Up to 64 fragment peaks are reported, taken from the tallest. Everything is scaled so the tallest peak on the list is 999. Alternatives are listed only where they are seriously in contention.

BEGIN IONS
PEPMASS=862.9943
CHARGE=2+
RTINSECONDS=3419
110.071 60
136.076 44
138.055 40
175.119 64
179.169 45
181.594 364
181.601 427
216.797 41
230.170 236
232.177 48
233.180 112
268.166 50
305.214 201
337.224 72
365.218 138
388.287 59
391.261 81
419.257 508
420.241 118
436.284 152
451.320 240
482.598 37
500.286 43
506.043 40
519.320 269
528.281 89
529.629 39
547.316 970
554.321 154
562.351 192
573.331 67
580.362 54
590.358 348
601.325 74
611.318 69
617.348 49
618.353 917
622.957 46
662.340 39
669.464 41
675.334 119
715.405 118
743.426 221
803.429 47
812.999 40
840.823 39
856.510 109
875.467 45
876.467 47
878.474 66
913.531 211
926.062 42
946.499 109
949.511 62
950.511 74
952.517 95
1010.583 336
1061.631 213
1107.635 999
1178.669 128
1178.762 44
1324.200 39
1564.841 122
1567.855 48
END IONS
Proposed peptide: [TMTpro]-NQAPPGLYT[Formyl]K[TMTpro]
ID confidence: 0.90
Molecular formula: C66[13C]14H127N15[15N]4O22; Share of listed intensity explained: 64%; Source protein: Argininosuccinate synthase (Ass1, P16460); Residues: 200-209; Observed mass: 1723.974 Da; Order not fixed by the main ion series: none
Matched peaks: 136.076 (imm Y), 268.166 (int. PGL), 305.214 (intact tag), 365.218 (int. PPGL), 391.261 (a1+), 419.257 (b1+), 451.320 (y1+), 519.320 (a2+), 528.281 (int. PPGLY), 547.316 (b2+), 554.321 (y7++), 562.351 (y2-H2O+), 580.362 (y2+), 590.358 (a3+), 601.325 (b3-NH3+), 618.353 (b3+), 715.405 (b4+), 743.426 (y3+), 856.510 (y4+), 913.531 (y5+), 1010.583 (y6+), 1107.635 (y7+), 1178.669 (y8+)

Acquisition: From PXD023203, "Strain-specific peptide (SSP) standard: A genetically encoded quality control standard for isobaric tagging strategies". The sample was prepared from Mus musculus. A TMTpro 16-plex reference sample built from liver proteomes of eight genetically divergent mouse strains serves as a standard to measure reporter-ion interference, using peptides carrying strain-specific missense variants. The same mixed standard was injected in triplicate with three acquisition methods (high-resolution MS2, SPS-MS3, real-time-search MS3), each with and without FAIMS ion mobility. The sample was digested using trypsin. Instrument: Orbitrap Eclipse; fragmentation: HCD.